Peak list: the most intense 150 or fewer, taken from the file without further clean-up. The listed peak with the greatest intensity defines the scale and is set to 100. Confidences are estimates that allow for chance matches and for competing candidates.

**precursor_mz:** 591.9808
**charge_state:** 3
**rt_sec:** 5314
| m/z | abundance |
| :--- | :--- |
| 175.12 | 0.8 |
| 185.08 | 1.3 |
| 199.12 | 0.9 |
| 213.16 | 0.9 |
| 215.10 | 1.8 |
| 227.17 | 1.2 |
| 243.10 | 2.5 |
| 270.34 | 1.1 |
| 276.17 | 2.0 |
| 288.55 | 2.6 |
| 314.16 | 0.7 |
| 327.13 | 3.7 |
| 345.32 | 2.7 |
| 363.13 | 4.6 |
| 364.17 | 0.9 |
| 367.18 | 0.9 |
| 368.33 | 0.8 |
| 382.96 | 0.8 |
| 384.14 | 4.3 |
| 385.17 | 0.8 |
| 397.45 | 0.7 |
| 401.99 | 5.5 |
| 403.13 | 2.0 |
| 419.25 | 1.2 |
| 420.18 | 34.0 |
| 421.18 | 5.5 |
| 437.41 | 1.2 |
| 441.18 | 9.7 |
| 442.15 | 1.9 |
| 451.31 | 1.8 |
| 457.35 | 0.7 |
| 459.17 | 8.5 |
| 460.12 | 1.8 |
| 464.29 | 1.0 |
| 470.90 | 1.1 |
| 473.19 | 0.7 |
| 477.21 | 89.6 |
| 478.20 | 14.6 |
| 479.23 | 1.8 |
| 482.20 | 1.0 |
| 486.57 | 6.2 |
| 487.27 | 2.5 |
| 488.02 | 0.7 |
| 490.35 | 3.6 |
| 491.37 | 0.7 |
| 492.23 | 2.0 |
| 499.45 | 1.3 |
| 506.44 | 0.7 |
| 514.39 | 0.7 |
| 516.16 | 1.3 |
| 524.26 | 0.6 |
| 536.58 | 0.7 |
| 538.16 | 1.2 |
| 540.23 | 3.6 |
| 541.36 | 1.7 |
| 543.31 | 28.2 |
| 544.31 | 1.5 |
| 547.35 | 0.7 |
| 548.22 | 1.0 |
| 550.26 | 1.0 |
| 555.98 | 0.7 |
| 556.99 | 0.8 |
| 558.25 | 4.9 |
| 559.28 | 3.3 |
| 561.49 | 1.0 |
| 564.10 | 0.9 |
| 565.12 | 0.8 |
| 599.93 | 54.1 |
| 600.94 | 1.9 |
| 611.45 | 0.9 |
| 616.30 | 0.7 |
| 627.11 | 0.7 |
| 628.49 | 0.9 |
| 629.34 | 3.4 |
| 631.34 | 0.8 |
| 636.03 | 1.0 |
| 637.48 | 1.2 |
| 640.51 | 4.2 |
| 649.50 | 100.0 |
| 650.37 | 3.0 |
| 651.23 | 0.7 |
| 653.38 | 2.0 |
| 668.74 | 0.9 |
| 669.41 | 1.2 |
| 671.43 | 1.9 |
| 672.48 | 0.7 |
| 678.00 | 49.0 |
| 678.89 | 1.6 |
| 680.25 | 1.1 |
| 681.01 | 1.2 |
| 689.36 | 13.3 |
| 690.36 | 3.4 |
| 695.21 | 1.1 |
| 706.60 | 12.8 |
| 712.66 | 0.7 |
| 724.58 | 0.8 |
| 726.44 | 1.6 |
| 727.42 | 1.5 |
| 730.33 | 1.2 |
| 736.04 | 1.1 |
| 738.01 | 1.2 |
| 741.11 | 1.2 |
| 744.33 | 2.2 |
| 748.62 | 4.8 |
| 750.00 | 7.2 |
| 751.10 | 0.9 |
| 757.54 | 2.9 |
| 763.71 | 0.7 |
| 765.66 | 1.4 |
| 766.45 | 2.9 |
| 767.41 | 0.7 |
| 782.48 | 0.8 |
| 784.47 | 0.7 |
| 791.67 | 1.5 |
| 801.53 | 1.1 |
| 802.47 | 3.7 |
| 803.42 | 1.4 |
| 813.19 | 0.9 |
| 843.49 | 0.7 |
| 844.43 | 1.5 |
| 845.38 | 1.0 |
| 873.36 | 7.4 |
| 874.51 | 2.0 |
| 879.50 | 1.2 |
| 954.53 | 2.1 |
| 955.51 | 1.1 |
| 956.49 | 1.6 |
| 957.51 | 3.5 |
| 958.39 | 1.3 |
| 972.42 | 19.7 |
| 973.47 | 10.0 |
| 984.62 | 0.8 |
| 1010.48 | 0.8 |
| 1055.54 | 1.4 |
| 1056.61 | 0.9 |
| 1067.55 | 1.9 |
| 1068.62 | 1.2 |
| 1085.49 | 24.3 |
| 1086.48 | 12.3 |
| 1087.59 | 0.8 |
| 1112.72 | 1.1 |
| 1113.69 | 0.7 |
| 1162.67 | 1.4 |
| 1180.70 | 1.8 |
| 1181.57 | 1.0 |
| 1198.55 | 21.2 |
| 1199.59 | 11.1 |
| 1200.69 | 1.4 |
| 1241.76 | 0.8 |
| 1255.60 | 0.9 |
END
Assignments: y3 +STR at 363.13, y4 +G at 420.18, y5 +G at 477.21, y6(2+) +V at 288.55, y7 +L at 689.36, y8 +L at 802.47, y15(2+) at 766.45, b2 +IE at 243.10, b6 at 629.34, b7 +D at 744.33, b8 +E at 873.36, b9 +V at 972.42, b10 +L at 1085.49, b10(2+) at 543.31, b11 +L at 1198.55, b11(2+) at 599.93, b12(2+) +V at 649.50, b13(2+) +G at 678.00, b14(2+) +G at 706.60, b15(2+) +S at 750.00, y5-18 at 459.17, y6-18 at 558.25, y15-18(2+) at 757.54, y3+i at 364.17, y4+i at 421.18, y5-18+i at 460.12, y5+i at 478.20, y7+i at 690.36, y8+i at 803.42, b8+i at 874.51, b9+i at 973.47, b10+i at 1086.48, b11+i at 1199.59
Best hit: IEASDLDEVLLVGGSTR, probability 0.99
Elemental formula: C75H128N20O29
Calculated mass: 1772.9156 Da
Error: +2.8 ppm
Intensity explained: 76%
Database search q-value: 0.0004
Species: Mesomycoplasma hyopneumoniae

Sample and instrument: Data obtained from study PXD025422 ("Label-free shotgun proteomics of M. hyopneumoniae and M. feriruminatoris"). Organisms in this study: Mesomycoplasma hyopneumoniae 232 and Mycoplasma feriruminatoris. The digest was prepared with trypsin. The mass spectrometer used was LTQ Orbitrap Velos, with CID as the fragmentation method. Low-resolution MS/MS; allow 0.5 m/z on fragment masses.